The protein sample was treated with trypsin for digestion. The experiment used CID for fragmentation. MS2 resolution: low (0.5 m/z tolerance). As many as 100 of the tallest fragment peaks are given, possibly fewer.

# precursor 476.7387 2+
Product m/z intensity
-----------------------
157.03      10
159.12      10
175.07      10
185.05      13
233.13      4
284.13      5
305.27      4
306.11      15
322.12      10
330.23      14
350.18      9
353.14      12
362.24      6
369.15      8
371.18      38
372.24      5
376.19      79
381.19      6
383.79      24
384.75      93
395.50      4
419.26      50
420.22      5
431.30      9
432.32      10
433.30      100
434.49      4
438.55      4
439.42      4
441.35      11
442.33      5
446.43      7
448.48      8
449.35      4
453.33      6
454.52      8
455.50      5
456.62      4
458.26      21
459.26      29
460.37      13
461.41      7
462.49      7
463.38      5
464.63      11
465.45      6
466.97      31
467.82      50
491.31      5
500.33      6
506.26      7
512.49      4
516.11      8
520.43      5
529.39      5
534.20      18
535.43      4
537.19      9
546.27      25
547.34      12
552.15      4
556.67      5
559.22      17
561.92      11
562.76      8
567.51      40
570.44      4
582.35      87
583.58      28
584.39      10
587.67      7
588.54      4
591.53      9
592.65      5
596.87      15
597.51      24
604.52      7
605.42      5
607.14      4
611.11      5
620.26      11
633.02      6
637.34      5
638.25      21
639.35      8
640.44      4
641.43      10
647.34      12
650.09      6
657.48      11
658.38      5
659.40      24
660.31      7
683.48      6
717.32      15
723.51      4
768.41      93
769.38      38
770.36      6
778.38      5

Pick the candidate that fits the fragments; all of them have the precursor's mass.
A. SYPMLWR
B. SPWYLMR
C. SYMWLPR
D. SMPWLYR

It's B: SPWYLMR. Series b and y, matched ions: 5 for A, 12 for B, 3 for C and 4 for D.

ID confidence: 0.99
Fragment ions:
175.07: y1
306.11: y2
419.26: y3
582.35: y4
768.41: y5
384.75: y5++
433.30: y6++
185.05: b2
371.18: b3
534.20: b4
647.34: b5
778.38: b6
353.14: b3-H2O
157.03: a2 or y1-H2O
467.82: parent-H2O++
159.12: W immonium
372.24: b3 isotope
420.22: y3 isotope
769.38: y5 isotope